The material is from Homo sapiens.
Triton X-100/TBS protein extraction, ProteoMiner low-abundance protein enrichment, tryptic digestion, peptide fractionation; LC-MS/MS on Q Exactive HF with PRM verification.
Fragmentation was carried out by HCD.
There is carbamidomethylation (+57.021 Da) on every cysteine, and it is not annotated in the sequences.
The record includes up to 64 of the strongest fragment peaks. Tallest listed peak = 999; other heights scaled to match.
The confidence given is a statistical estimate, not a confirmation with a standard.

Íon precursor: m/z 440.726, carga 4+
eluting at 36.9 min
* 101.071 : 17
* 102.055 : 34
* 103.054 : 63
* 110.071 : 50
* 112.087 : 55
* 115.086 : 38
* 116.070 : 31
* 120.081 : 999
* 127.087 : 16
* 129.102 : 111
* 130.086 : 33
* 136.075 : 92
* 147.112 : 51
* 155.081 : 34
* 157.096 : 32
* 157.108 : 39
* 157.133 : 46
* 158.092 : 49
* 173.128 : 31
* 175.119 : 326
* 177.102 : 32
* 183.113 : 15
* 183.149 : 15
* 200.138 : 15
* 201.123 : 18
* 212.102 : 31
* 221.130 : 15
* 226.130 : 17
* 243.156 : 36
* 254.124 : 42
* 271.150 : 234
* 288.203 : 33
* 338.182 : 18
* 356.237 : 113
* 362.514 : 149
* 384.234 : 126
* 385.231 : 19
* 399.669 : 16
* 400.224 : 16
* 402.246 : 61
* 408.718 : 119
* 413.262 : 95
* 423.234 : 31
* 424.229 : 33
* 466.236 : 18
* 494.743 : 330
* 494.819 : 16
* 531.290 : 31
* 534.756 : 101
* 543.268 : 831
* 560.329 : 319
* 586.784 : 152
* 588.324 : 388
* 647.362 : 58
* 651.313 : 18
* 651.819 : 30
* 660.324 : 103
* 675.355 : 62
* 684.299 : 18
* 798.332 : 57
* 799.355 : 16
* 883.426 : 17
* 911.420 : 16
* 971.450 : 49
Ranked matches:
#1 RNLGFSPGDREENIR [very high, 99%]
Modifications: none
Calculated monoisotopic mass: 1758.8761 Da
Explained intensity: 82%
Backbone bonds with an ion: 13 of 14
From protein: Bifunctional 3'-phosphoadenosine 5'-phosphosulfate synthase 2 (PAPSS2, O95340)
Protein's organism: Homo sapiens
Order not shown by the fragments: R1-N2
What each peak is: y1 (175.119) | y2 (288.203) | y3 (402.246) | y4 (531.290) | y5 (660.324) | y6 2+ (408.718) | y7 2+ (466.236) | y8 2+ (494.743) | y9 2+ (543.268) | y9 3+ (362.514) | y10 2+ (586.784) | b2 (271.150) | b3 (384.234) | b4 2+ (221.130) | b5 (588.324) | b6 (675.355) | b6 2+ (338.182) | y1-H2O (157.108) | y1-NH3 (158.092) | y8-NH3 (971.450) | y9-NH3 2+ (534.756) | y11-H2O 2+ (651.313) | b2-NH3 (254.124) | b4-NH3 (424.229) | a2 (243.156) | a3 (356.237) | a5 (560.329) | a6 (647.362) | int. PG-CO (127.087) | int. PG (155.081) | imm. E (102.055) | imm. R-NH3 (112.087) | imm. F (120.081)